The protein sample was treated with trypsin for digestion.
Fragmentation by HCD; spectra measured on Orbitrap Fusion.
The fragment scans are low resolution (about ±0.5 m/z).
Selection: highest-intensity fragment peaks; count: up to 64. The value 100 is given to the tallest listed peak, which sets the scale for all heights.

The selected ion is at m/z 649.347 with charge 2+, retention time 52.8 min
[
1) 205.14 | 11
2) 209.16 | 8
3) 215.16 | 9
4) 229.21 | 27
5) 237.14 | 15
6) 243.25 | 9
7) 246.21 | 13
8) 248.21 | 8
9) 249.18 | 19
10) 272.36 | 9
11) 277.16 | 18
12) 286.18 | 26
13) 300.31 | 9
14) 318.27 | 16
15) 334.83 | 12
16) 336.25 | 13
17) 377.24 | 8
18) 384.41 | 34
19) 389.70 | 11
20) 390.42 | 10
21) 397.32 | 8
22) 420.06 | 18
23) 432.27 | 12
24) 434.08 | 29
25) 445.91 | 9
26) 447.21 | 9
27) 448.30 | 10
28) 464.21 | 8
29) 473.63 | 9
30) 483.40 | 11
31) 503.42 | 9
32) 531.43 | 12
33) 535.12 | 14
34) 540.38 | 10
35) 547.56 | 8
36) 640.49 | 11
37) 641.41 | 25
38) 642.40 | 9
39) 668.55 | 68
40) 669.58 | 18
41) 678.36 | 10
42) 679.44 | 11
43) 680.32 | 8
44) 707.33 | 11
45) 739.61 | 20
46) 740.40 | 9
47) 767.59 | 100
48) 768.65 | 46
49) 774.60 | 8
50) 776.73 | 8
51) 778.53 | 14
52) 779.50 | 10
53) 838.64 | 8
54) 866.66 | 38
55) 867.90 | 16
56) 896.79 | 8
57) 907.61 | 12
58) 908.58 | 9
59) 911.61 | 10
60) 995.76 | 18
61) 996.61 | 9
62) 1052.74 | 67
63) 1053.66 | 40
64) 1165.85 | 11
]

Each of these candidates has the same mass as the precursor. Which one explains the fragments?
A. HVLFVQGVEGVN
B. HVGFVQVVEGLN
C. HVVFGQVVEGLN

C
Matches (b and y ions) = 2 for A, 14 for B and 16 for C.

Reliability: 0.99
Peak assignments:
237.14: b2
246.21: y2
318.27: b3-H2O
336.25: b3
384.41: b7^2+
432.27: y4
434.08: b8^2+
483.40: b4
531.43: y5
540.38: b5
668.55: b6
669.58: b6 M+1
739.61: a7
767.59: b7
768.65: b7 M+1
838.64: a8
866.66: b8
995.76: b9
996.61: b9 M+1
1052.74: b10
1053.66: b10 M+1
1165.85: b11